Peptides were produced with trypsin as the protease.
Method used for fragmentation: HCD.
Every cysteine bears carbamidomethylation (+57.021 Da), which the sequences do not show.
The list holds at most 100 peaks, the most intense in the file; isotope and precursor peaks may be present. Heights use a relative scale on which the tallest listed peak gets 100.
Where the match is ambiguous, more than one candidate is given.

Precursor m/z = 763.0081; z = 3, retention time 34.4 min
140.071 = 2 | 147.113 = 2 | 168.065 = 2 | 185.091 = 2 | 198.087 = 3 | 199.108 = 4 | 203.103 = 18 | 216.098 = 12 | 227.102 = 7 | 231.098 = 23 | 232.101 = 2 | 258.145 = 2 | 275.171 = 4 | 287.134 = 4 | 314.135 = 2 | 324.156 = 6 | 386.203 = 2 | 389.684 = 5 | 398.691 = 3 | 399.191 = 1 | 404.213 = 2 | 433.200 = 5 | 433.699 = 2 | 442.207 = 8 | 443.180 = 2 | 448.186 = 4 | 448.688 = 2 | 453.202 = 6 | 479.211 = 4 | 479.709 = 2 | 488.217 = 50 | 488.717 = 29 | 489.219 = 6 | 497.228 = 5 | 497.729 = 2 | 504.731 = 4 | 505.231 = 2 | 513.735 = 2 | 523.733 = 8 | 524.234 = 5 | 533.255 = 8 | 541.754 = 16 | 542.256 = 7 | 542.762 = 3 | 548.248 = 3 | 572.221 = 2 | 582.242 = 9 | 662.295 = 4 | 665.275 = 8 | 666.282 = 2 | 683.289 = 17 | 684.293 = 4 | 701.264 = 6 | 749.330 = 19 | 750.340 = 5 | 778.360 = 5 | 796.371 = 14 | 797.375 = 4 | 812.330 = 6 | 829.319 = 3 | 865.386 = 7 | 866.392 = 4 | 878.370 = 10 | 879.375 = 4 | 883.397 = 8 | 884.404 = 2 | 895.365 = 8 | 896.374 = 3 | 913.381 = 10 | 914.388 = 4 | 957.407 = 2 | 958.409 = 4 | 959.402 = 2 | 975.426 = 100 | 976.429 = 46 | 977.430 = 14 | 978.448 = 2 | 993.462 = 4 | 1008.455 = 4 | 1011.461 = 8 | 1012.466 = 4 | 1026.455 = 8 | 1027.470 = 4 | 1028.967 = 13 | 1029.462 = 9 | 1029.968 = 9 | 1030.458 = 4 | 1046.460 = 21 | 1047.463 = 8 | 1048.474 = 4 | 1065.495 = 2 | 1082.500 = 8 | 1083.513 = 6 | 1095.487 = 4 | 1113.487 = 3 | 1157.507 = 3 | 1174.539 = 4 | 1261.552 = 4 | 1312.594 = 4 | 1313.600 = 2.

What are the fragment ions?
147.113: y1, 275.171: y2, 404.213: y3, 533.255: y4, 662.295: y5, 749.330: y6, 878.370: y7, 975.426: y8, 488.217: y8++, 1046.460: y9, 523.733: y9++, 1261.552: y11, 1028.967: y18++, 231.098: b2, 683.289: b6, 812.330: b7, 913.381: b8, 1026.455: b9, 1113.487: b10, 1312.594: b12, 258.145: y2-NH3, 386.203: y3-H2O, 957.407: y8-H2O, 958.409: y8-NH3, 479.211: y8-H2O++, 1157.507: y10-NH3, 665.275: b6-H2O, 895.365: b8-H2O, 1008.455: b9-H2O, 1095.487: b10-H2O, 203.103: a2, 198.087: int(SQ-H2O), 199.108: int(Q[+0.9840]P-CO), 216.098: int(SQ), 227.102: int(Q[+0.9840]P), 287.134: int(SQA), 314.135: int(PES), 324.156: int(Q[+0.9840]PP), 572.221: int(PESEE), 582.242: int(PPEEE), 701.264: int(PESEEE), 232.101: b2 isotope, 479.709: y8-H2O++ isotope, 488.717: y8++ isotope, 489.219: y8++ 2nd isotope, 524.234: y9++ isotope, 666.282: b6-H2O isotope, 684.293: b6 isotope, 879.375: y7 isotope, 896.374: b8-H2O isotope, 914.388: b8 isotope, 976.429: y8 isotope, 977.430: y8 2nd isotope, 1029.462: y18++ isotope, 1029.968: y18++ 2nd isotope, 1047.463: y9 isotope, 1048.474: y9 2nd isotope, 1313.600: b12 isotope

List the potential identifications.
1) TQ[+0.9840]PPEEETLSQAPESEEEQK | 99%

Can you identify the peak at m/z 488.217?
m/z: 488.217 | Ion: y8++ | Description: the last 8 residues (PESEEEQK), charge 2+

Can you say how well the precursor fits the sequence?
By calculation the m/z is 763.0080, which means an error of +0.1 ppm.

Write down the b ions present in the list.
b2, b6, b7, b8, b9, b10 and b12.